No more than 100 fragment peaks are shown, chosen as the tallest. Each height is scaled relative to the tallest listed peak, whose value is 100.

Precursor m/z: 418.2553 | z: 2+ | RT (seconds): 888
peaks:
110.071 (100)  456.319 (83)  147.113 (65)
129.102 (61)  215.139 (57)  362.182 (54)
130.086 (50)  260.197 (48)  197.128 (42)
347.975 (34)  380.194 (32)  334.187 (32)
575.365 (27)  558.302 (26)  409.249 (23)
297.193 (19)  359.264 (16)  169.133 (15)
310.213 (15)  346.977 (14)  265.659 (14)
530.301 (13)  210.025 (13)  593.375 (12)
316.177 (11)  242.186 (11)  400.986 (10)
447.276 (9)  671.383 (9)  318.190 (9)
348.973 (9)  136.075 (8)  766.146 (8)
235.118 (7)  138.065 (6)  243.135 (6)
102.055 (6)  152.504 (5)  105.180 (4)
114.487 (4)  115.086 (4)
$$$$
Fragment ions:
- a1, 102.055
- immonium H, 110.071
- y1-H2O, 129.102
- y1-NH3, 130.086
- y1, 147.113
- int PV-CO, 169.133
- int PV, 197.128
- a2, 215.139
- int HP, 235.118
- y2-H2O, 242.186
- b2, 243.135
- y2, 260.197
- y5 2+, 297.193
- int PVL, 310.213
- int HPV, 334.187
- y3, 359.264
- b3-H2O, 362.182
- b3, 380.194
- precursor-H2O 2+, 409.249
- y4, 456.319
- b5-H2O, 558.302
- y5, 593.375
- b6-H2O, 671.383
First choice: ELHPVLK [80%] / something unlisted [20%]
Observed mass: 834.496 Da

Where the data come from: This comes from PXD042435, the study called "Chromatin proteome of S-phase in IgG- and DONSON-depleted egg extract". The sample under study is from Xenopus laevis. Digest: trypsin. What were the spectra measured on? Orbitrap Fusion Lumos.